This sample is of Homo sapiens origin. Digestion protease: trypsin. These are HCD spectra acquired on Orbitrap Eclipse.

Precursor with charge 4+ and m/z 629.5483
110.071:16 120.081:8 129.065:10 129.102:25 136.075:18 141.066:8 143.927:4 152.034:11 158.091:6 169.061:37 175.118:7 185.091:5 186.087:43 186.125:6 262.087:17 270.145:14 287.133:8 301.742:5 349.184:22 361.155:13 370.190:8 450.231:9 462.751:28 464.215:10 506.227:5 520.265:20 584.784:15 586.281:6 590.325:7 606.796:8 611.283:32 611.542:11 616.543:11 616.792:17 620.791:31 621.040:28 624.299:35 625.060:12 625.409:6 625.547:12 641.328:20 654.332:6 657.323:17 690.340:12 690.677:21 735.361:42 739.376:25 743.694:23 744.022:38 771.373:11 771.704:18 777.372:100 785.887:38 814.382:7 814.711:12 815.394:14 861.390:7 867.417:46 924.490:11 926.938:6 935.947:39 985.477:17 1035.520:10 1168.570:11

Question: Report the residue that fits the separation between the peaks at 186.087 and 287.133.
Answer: Gap 101.046: threonine (T), residue mass 101.048.

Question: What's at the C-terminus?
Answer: R = arginine.

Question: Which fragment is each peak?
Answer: 175.118 is y1, 349.184 is y3, 464.215 is y4, 611.283 is y5, 739.376 is y6, 370.190 is y6 2+, 924.490 is y8, 462.751 is y8 2+, 520.265 is y9 2+, 1168.570 is y10, 584.784 is y10 2+, 641.328 is y11 2+, 735.361 is y13 2+, 785.887 is y14 2+, 867.417 is y15 2+, 935.947 is y16 2+, 624.299 is y16 3+, 985.477 is y17 2+, 657.323 is y17 3+, 690.340 is y18 3+, 743.694 is y19 3+, 777.372 is y20 3+, 186.087 is b2, 287.133 is b3, 926.938 is y16-H2O 2+, 169.061 is b2-NH3, 158.091 is a2, 186.125 is internal-GK, 262.087 is internal-TC[+57.0215], 361.155 is internal-TC[+57.0215]V, 110.071 is immonium H, 120.081 is immonium F, 136.075 is immonium Y, 690.677 is y18 3+ M+1, 744.022 is y19 3+ M+1

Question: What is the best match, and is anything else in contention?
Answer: GQTC[+57.0215]VVHYTGMLEDGKKFDSSR
Assignment confidence: 99%

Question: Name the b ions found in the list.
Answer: b2 and b3.

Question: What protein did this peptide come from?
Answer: Peptidyl-prolyl cis-trans isomerase FKBP1A (FKBP1A, P62942), residues 20 to 41.

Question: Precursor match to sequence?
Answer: The calculated m/z is 629.5481, so the error is +0.4 ppm.